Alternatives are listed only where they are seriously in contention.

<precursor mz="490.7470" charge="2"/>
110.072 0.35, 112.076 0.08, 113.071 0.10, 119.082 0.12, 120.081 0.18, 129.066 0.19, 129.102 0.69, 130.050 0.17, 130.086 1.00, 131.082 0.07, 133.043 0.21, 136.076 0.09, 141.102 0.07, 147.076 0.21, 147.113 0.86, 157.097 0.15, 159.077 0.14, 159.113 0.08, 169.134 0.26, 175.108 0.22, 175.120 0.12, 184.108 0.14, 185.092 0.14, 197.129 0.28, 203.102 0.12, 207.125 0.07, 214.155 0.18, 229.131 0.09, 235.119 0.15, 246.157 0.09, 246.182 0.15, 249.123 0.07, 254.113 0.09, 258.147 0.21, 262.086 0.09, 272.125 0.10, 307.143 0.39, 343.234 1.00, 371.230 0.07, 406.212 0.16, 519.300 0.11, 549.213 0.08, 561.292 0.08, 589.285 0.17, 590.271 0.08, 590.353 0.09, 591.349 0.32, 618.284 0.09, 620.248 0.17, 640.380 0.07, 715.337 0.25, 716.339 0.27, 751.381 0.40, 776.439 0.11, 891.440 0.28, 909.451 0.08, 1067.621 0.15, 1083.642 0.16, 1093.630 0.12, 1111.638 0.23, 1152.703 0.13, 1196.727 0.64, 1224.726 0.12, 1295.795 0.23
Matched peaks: y1 = 147.113; y2 = 246.182; y3 = 343.234; y5 = 591.349; y6 = 751.381; y8 = 909.451; b2 = 129.066; y1-H2O = 129.102; y1-NH3 = 130.086; y8-H2O = 891.440; b6-H2O = 620.248; Imm-F = 120.081; Imm-C(cam) = 133.043
Proposed sequence: AGTC(cam)TFPVK (confident, 99%)
Mods: carbamidomethylation on C4 | Calculated monoisotopic mass: 979.4797 Da | Residues the ladder does not order: T5-F6

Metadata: Organisms in this study: Spodoptera frugiperda and Trichoplusia ni. Sample conditions: strain: Sf21; material: cells; extract: tryptic peptides, high pH reversed-phase prefractionated; method: MaxQuant Andromeda peak list, HCD FTMS. Proteolysis: trypsin. The peak lists were processed by MaxQuant, which moves fragments of known charge to their 1+ m/z.